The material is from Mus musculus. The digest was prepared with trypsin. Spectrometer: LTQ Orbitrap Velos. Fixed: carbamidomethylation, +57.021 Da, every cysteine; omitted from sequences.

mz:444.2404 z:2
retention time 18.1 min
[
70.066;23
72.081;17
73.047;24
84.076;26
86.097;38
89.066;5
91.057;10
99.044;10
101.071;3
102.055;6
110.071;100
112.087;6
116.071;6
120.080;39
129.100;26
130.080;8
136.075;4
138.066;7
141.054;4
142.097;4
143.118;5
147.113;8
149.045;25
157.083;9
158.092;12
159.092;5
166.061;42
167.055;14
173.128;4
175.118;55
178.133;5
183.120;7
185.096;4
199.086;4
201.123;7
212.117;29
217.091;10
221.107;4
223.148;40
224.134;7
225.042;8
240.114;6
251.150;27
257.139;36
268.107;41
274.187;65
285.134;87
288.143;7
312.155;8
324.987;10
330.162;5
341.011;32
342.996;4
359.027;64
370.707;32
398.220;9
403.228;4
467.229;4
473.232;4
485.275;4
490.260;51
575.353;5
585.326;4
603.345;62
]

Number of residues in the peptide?
Peptide length = 7 residues.

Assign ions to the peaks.
y1 +R 175.12; y2 +V 274.19; y3 +E 403.23; y4 +S 490.26; y5 +L 603.35; y6(2+) +H 370.71; b2 +FH 285.13; b3 +L 398.22; y1-NH3 158.09; y4-NH3 473.23; a2 257.14; int LS-CO 173.13; int LS 201.12; int HL 251.15; imm. V 72.08; imm. L/I 86.10; imm. E 102.06; imm. H 110.07; imm. R-NH3 112.09; imm. F 120.08

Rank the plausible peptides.
FHLSEVR, 99%

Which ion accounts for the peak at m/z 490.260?
m/z 490.260 represents y4, namely the last 4 residues (SEVR), charge 1+.

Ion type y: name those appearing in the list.
y1, y2, y3, y4, y5 and y6.

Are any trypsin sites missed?
The peptide contains none.